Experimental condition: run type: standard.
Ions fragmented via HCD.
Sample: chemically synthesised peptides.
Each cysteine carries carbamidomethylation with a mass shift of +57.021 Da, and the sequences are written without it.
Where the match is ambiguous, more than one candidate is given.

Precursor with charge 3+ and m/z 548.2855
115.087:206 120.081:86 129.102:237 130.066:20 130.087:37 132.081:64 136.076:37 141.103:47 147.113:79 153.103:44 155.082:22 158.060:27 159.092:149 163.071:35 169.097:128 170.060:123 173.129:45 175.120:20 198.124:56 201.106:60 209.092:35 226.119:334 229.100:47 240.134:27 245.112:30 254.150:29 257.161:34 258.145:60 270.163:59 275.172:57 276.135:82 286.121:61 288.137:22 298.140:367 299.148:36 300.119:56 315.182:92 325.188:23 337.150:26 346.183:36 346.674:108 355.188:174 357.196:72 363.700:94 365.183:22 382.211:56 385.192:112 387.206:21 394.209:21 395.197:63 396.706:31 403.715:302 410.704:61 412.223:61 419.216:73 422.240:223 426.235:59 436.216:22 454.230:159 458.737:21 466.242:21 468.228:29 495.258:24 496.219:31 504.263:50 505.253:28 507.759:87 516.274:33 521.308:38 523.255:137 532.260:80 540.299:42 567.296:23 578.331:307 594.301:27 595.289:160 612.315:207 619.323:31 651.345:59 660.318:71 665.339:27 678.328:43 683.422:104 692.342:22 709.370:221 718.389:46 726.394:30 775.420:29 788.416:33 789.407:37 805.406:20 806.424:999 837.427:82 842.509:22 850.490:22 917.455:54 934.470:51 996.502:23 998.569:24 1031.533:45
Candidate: WKPAEPQPMGVFQK (confidence 99%)
Modified residues: none | Molecular formula: C77H115N19O19S | Calculated mass: 1641.8337 Da | Error: +0.6 ppm | Precursor neutral mass: 1641.835 Da | Order taken from the database: W1-K2, P3-E5
Assigned peaks: 806.424 y7, 298.140 int. PAE, 226.119 int. PQ, 578.331 y5, 403.715 y7++, 129.102 y1-H2O, 422.240 y3, 709.370 b6, 612.315 b5, 355.188 b6++, 595.289 b5-NH3, 159.092 imm. W, 523.255 int. PAEPQ, 169.097 int. PA, 385.192 int. PMGV, 346.674 b6-NH3++, 315.182 b2, 507.759 y9-NH3++, 120.081 imm. F, 837.427 b7, 276.135 int. FQ, 532.260 int. PMGVF, 147.113 y1, 419.216 b7++, 660.318 int. PMGVFQ, 286.121 int. PMG, 410.704 b7-NH3++, 258.145 y2-NH3, 201.106 int. PM-CO, 426.235 int. KPAE, 275.172 y2, 198.124 int. PQ-CO, 917.455 b8-NH3, 934.470 b8, 141.103 int. PA-CO, 229.100 int. PM, 1031.533 y9, 521.308 y4, 130.087 y1-NH3, 346.183 b6-H2O++, 257.161 y2-H2O, 516.274 y9++, 594.301 b5-H2O, 692.342 b6-NH3, 288.137 int. MGV, 466.242 b4-NH3, 458.737 b8-H2O++